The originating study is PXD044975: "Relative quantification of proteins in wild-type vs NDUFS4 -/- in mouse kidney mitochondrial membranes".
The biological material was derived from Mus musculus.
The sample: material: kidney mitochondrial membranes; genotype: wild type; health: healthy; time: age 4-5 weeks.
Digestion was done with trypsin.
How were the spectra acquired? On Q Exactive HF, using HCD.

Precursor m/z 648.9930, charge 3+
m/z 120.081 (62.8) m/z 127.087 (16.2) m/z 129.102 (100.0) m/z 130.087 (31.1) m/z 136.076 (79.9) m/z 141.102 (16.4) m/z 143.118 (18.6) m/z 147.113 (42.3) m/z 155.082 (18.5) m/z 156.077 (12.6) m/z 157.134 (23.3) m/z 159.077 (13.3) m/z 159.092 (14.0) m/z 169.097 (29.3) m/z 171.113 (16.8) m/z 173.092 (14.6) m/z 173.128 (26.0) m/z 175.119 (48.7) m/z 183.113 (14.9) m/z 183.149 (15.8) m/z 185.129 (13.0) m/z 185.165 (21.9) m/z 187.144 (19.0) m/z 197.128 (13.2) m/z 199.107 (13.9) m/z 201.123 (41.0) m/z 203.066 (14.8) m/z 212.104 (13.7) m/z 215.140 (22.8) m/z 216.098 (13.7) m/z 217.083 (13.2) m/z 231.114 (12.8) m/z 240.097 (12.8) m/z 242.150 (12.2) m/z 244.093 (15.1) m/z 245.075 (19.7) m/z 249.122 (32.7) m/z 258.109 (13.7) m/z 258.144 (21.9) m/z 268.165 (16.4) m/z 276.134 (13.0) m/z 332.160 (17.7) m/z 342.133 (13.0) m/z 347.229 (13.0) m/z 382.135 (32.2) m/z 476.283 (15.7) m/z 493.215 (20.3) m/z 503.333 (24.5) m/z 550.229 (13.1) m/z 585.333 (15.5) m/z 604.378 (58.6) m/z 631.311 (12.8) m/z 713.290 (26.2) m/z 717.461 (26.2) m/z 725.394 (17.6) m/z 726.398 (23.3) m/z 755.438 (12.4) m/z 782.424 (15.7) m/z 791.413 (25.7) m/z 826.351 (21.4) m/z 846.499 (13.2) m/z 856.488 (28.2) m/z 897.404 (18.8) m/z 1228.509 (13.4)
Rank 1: DEHPAYLASDEITTVRK (very strong)
Modifications: none; Formula: C84H133N23O30; Intensity explained: 38%; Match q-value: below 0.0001; Precursor neutral mass: 1943.957 Da; Peptide ends: one end was not made by the enzyme; Order taken from the database: D1-E2, L7-A8, S9-D10, T14-R16
Annotated peaks: y1-H2O+ at 129.102, y1-NH3+ at 130.087, immonium Y at 136.076, y1+ at 147.113, a2+ at 217.083, b4++ at 240.097, b2+ at 245.075, int(PAY) at 332.160, b3+ at 382.135, y4+ at 503.333, b5+ at 550.229, y5+ at 604.378, b6+ at 713.290, y6+ at 717.461, y14++ at 782.424, y7+ at 846.499, b8+ at 897.404, b11+ at 1228.509